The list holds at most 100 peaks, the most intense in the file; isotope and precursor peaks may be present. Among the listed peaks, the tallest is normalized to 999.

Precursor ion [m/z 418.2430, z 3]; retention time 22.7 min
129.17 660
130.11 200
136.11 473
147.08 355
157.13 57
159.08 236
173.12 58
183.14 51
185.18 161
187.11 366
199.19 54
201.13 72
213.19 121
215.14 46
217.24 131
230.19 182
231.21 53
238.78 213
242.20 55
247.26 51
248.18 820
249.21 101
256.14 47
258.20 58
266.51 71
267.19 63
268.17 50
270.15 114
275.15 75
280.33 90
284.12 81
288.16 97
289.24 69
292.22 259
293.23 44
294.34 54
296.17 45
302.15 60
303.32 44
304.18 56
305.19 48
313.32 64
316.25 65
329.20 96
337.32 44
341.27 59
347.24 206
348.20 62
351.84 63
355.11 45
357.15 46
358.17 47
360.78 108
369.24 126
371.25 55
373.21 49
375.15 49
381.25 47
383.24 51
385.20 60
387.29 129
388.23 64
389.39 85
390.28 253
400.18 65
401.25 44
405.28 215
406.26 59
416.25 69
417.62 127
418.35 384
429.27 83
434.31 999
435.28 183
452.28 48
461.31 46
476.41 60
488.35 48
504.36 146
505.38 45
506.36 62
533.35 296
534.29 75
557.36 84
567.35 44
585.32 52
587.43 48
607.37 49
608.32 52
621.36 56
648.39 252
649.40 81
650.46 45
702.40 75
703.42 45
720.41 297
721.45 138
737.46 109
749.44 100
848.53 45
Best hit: YKIVTDVSVTK
Posterior probability: 0.99
Calculated mass: 1251.7075 Da; Precursor mass error: -0.2 ppm; Intensity explained: 51%; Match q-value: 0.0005; Protein match: Glucanase (Ccel_0732, B8I7V4); Location: 286-296; Protein's organism: Ruminiclostridium cellulolyticum; Observed mass: 1251.707 Da
Fragment annotation:
mz,ion
129.17,y1-H2O
136.11,imm(Y)
147.08,y1
230.19,y2-H2O
248.18,y2
267.19,y5 2+
275.15,b2-NH3
292.22,b2
329.20,y3-H2O
347.24,y3
360.78,b6 2+
387.29,b3-H2O
405.28,b3
406.26,b3 iso1
434.31,y4
435.28,y4 iso1
504.36,b4
505.38,b4 iso1
533.35,y5
534.29,y5 iso1
648.39,y6
649.40,y6 iso1
720.41,b6
721.45,b6 iso1
749.44,y7
848.53,y8

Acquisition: The sample: organism: Ruminiclostridium cellulolyticum + Desulfovibrio vulgaris + Methanospirillum hungatei + Methanosaeta concilii; strain: H10 + Hildenborough + JF-1 + GP6; material: cells (quad-culture cell pellet); medium: modified VM medium with 10 g/L cellulose. The peptides result from digestion with trypsin. MS instrument: LTQ Orbitrap Elite | fragmentation: HCD. Expect fragment mass errors of up to 0.5 m/z.